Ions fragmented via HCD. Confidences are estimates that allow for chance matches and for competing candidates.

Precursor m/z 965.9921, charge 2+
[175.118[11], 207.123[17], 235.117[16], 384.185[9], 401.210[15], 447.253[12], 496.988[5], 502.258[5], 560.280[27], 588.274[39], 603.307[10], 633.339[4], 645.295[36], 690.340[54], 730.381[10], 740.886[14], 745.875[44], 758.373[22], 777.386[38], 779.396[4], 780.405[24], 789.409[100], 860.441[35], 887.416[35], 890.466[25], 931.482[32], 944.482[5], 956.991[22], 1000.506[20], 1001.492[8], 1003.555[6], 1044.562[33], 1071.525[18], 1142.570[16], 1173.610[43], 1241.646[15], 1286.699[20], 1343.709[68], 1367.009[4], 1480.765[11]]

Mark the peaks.
175.118	y1
207.123	internal PH-CO
235.117	internal PH
384.185	y3-NH3
401.210	y3
502.258	y4
560.280	a5
588.274	b5
603.307	y5
645.295	b6
690.340	y6
730.381	a7
740.886	y14(2+)
758.373	b7
780.405	y15-H2O(2+)
789.409	y7
860.441	y8
887.416	b8
931.482	y9
956.991	precursor-H2O(2+)
1000.506	b9
1044.562	y10
1142.570	b11
1173.610	y11
1241.646	b12
1286.699	y12
1343.709	y13
1480.765	y14

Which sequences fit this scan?
[Gln->pyro-Glu]-QLEPHGLELAAVSTTPER - 99%

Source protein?
Nuclear receptor subfamily 2 group E member 1 (NR2E1, Q9Y466), residues 136 to 153.

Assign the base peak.
m/z 789.409, ion y7, the last 7 residues (VSTTPER), charge 1+.

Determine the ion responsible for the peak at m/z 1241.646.
The ion observed at m/z 1241.646 is b12. It represents the first 12 residues (QLEPHGLELAAV), charge 1+.

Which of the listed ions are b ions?
b5, b6, b7, b8, b9, b11 and b12.